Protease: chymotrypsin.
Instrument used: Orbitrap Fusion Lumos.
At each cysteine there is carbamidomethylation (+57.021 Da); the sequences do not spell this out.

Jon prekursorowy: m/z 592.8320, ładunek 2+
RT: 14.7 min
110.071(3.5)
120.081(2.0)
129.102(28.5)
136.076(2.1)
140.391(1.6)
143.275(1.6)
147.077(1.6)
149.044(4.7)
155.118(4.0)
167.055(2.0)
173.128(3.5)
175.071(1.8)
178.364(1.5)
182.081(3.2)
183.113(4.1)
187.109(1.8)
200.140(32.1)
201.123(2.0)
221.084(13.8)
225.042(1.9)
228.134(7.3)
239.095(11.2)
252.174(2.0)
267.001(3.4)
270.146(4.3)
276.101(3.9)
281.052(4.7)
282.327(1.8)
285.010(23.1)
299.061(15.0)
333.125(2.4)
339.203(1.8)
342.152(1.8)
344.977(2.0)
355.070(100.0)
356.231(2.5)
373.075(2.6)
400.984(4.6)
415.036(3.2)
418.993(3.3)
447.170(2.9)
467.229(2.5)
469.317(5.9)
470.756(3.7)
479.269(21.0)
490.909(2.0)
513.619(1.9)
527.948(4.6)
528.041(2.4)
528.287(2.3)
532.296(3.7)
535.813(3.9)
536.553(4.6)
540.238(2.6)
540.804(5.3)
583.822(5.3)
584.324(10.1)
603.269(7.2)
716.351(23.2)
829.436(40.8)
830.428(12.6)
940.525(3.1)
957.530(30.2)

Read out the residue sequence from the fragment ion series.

The 2+ precursor at m/z 592.8320 corresponds to a neutral mass of 1183.649 Da.

y ions read from the C-terminal end; the starting point is water plus a proton (19.018):
y2 276.101: +257.083 = a gap, perhaps C(+57.02) + P, or E + Q
y3 333.125: +57.024 = G
y4 447.170: +114.045 = N
y5 603.269: +156.099 = R
y6 716.351: +113.082 = L/I
y7 829.436: +113.085 = L/I
y8 957.530: +128.094 = K
How far from the last y ion to MH+? 227.13 = a gap, perhaps A + R, or L/I + N, or Q + V

b series, read from the N-terminus, beginning at a proton (1.007):
b2 228.134: +227.127 = a gap, perhaps A + R, or L/I + N, or Q + V
b3 356.231: +128.097 = K
b4 469.317: +113.086 = L/I

The steps fix [227.127]KLLRNG[257.083], where a mass stands for residues that they leave open. I and L are not distinguished.

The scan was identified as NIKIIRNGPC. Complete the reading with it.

227.127 Da is NI, whose residues add up to 227.127.
257.083 Da is PC(+57.02), whose residues add up to 257.083.
The whole peptide comes to 1183.650 Da, against 1183.649 measured.

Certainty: very high
Peak identities: {"200.140": "a2", "228.134": "b2", "276.101": "y2", "333.125": "y3", "339.203": "b3-NH3", "356.231": "b3", "447.170": "y4", "469.317": "b4", "470.756": "y8-NH3^2+", "479.269": "y8^2+", "535.813": "y9^2+", "583.822": "prec-H2O^2+", "584.324": "prec-NH3^2+", "603.269": "y5", "716.351": "y6", "829.436": "y7", "957.530": "y8"}